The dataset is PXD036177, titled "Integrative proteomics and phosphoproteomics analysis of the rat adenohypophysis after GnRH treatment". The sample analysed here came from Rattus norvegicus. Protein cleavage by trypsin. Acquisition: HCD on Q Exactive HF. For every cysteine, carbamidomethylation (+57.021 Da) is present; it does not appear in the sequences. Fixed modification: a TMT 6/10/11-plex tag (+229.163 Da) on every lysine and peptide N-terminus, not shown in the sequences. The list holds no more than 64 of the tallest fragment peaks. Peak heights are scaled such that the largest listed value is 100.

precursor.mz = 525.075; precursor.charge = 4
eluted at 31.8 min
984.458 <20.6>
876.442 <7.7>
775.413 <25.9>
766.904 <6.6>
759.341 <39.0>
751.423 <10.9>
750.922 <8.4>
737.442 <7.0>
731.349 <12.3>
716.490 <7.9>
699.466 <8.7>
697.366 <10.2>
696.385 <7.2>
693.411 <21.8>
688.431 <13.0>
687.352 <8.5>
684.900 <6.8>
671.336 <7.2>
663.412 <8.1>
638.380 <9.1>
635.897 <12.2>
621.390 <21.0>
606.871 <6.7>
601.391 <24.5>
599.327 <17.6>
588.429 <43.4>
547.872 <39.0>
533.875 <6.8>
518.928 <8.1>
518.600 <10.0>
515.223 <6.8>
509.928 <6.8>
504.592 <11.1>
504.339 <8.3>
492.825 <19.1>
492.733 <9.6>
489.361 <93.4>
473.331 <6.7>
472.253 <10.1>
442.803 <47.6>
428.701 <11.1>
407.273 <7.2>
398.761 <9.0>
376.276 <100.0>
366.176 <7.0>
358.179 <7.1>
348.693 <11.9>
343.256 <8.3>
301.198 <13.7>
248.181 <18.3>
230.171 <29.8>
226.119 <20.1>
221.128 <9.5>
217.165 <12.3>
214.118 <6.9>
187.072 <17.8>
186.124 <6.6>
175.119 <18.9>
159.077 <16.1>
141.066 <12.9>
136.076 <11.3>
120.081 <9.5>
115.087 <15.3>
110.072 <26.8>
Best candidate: SKPIPIM(ox)PASPQK
Probability: 0.99
PTMs: oxidation on M7
Formula: C87[13C]12H168N19[15N]3O24S
Monoisotopic mass: 2096.2636 Da
Intensity explained: 29%
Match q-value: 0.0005
Organism: Rattus norvegicus
Stretches of unproven order: S1-I4, P5-I6, P8-A9
Marked peaks: 376.276: y1, 442.803: b4++, 547.872: b6++, 230.171: tag ion, 601.391: y3, 621.390: b7++, 301.198: y3++, 688.431: y4, 504.339: y2, 358.179: internal PIM(ox)